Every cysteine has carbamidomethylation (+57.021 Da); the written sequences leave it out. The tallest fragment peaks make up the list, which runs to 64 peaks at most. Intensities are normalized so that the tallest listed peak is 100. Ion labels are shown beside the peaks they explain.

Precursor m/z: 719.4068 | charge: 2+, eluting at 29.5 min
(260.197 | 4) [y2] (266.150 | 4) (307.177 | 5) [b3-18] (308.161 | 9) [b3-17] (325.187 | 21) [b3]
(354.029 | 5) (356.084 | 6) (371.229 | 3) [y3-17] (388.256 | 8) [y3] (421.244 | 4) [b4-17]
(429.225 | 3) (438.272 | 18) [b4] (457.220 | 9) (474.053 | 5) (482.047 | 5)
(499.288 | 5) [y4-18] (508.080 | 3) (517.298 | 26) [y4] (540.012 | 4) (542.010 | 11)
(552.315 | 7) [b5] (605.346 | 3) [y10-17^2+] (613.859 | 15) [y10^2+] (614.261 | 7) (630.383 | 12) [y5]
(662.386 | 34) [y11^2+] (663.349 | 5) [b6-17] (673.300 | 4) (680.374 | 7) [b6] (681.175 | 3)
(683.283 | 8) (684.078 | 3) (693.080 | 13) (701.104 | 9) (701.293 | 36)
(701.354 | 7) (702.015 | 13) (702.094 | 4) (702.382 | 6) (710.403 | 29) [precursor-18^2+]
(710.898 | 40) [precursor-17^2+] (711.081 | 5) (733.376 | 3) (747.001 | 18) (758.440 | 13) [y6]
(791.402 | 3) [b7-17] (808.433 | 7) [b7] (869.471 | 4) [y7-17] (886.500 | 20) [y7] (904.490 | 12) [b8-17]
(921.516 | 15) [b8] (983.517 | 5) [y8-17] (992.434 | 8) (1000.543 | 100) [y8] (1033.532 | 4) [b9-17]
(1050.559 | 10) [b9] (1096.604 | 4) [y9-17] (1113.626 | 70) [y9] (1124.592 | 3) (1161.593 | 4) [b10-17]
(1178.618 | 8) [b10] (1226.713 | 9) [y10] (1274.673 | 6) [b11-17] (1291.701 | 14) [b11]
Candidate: NPIINQQIEQLK, almost certain
Molecular formula: C63H108N18O20; Calculated monoisotopic mass: 1436.7987 Da; Error: +0.2 ppm; Cleavages seen: 11 of 11; Order not fixed by the main ion series: none

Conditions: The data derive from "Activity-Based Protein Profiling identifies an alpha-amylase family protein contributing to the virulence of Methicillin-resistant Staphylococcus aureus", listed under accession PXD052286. This one is from Staphylococcus aureus. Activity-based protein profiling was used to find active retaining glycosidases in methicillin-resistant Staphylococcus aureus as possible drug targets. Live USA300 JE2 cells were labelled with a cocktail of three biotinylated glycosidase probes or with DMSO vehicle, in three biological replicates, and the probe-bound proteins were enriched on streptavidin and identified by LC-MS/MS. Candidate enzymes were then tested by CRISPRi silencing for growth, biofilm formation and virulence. Sample details: strain: USA300 JE2; material: cells; medium: tryptic soy agar with 100 mM MgCl2; time: 24 h growth; extract: streptavidin enrichment of probe-labelled proteins. Proteins were digested with trypsin. The instrument was LTQ Orbitrap, and the fragmentation method was CID.